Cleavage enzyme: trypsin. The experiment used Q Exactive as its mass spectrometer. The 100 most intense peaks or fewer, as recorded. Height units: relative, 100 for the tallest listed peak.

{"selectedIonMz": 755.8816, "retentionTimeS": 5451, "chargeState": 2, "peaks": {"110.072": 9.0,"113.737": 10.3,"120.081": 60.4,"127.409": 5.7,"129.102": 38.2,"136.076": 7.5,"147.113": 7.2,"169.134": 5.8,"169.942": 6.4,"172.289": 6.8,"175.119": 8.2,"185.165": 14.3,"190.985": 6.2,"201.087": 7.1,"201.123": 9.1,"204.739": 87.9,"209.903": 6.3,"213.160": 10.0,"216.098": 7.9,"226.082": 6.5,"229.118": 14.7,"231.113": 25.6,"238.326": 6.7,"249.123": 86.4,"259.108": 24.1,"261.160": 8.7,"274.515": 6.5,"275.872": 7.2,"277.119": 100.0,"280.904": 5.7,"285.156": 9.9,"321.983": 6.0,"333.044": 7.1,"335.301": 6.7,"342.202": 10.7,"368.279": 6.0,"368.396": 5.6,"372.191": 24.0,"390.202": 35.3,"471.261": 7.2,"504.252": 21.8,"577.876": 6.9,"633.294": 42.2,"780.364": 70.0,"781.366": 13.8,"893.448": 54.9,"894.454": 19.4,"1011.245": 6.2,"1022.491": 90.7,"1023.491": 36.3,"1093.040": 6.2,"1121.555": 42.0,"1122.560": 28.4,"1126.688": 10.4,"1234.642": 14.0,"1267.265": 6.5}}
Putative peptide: EFLVEIFENQSR
Match confidence: high, 99%
Mods: none
Formula: C68H103N17O22
Calculated monoisotopic mass: 1509.7464 Da
Intensity explained: 72%
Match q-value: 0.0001
Neutral mass: 1509.749 Da
Order not fixed by the main ion series: E1-F2, Q10-S11
Peak assignments: imm F 120.08; y1 175.12; int. LV-CO 185.17; int. VE-CO 201.12; int. LV 213.16; int. QS 216.10; int. VE 229.12; a2 249.12; b2-H2O 259.11; int. FL 261.16; b2 277.12; int. LVE 342.20; b3-H2O 372.19; b3 390.20; b4-H2O 471.26; y4 504.25; y5 633.29; y6 780.36; y6 M+1 781.37; y7 893.45; y7 M+1 894.45; y8 1022.49; y8 M+1 1023.49; b9 1121.56; b9 M+1 1122.56; y10 1234.64